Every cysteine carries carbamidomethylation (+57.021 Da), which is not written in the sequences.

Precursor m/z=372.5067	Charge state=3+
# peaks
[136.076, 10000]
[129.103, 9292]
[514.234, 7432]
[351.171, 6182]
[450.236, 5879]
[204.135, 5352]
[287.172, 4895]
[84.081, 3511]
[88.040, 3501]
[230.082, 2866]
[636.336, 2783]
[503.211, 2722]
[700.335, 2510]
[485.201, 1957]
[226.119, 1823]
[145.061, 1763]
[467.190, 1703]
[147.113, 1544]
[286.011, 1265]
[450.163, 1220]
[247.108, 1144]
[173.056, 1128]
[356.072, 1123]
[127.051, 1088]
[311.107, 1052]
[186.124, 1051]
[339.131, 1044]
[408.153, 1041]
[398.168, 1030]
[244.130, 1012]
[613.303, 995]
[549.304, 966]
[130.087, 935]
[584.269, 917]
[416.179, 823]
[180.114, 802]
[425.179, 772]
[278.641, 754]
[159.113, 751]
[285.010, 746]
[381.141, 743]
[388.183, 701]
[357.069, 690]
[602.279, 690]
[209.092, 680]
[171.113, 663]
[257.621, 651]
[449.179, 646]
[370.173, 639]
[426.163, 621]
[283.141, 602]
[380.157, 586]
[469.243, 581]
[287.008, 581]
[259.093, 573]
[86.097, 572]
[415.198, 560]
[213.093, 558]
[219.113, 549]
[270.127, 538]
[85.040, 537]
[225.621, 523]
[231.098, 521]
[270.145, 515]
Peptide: DGDKSVYM[Oxidation]GK 0.99
Modified residues: oxidation on M8; Monoisotopic mass: 1114.4965 Da; Residues whose order the peaks leave open: D1-G2, D3-K4
Matched peaks: 136.076 -> imm(Y), 129.103 -> y1-H2O, 514.234 -> y4, 351.171 -> y3, 450.236 -> y4-CH4SO, 204.135 -> y2, 287.172 -> y3-CH4SO, 84.081 -> imm(K-NH3), 88.040 -> a1, 636.336 -> y6-CH4SO, 503.211 -> b5, 700.335 -> y6, 485.201 -> b9^2+, 145.061 -> a2, 467.190 -> int(VYM[Oxidation]G), 147.113 -> y1, 173.056 -> b2, 311.107 -> int(YM[Oxidation]), 186.124 -> y2-H2O, 398.168 -> b4-H2O, 244.130 -> int(DK), 613.303 -> y5, 549.304 -> y5-CH4SO, 130.087 -> y1-NH3, 584.269 -> b6-H2O, 416.179 -> b4, 388.183 -> a4, 602.279 -> b6, 257.621 -> y4^2+, 225.621 -> y4-CH4SO^2+

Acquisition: The sample was sourced from Borreliella burgdorferi. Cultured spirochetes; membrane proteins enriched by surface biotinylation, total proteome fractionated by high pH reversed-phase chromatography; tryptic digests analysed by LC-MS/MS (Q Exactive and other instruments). Recorded for this sample: run type: fraction series; strain: B31-5A4; extract: total proteome, high pH reversed-phase fractionation; fraction: fraction 6.